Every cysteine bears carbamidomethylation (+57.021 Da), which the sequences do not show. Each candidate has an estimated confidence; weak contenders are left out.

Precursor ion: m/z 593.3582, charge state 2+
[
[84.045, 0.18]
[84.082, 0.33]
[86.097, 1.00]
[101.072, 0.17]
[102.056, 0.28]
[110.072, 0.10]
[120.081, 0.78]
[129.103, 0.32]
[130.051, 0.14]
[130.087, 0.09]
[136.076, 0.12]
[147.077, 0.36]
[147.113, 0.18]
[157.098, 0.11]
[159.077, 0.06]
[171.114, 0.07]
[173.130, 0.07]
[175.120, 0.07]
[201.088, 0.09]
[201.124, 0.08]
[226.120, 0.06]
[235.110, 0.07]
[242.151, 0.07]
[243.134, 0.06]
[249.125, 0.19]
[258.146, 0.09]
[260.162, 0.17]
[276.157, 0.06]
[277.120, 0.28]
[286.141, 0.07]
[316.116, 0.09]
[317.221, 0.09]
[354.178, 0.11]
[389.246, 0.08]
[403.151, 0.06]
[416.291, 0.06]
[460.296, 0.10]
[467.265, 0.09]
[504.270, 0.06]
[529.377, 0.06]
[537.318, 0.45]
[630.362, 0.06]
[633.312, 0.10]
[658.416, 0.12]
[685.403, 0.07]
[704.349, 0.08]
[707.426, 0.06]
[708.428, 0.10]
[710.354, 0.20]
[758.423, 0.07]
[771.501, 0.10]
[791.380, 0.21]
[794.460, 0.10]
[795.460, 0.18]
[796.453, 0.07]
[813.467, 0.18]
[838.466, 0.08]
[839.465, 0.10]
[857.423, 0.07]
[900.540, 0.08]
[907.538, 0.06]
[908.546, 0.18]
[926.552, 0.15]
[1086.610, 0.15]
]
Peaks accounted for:
147.08  y1 +Q
260.16  y2 +L
460.30  b4
685.40  b6 +PQ
813.47  b7 +Q
926.55  b8 +I
130.05  y1-NH3
242.15  y2-H2O
243.13  y2-NH3
795.46  b7-H2O
908.55  b8-H2O
354.18  int PQQ
467.27  int PQQI
84.05  imm. Q-NH3
84.08  imm. K-NH3
86.10  imm. L/I
101.07  imm. Q
120.08  imm. F
Leading candidate: KLFAPQQILQ
Conf.: 99%
Elemental formula: C56H92N14O14
Backbone bonds with an ion: 5 of 9
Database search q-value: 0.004
Protein: Thymidine kinase, cytosolic (TK1, P04183)
Residues: 220-229
Organism: Homo sapiens
Observed mass: 1184.702 Da
Order not shown by the fragments: K1-A4, P5-Q6

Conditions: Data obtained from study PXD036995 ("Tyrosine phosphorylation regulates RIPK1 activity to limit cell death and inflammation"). Source species: Homo sapiens. Proteolysis: trypsin. Acquisition: HCD on Orbitrap Fusion.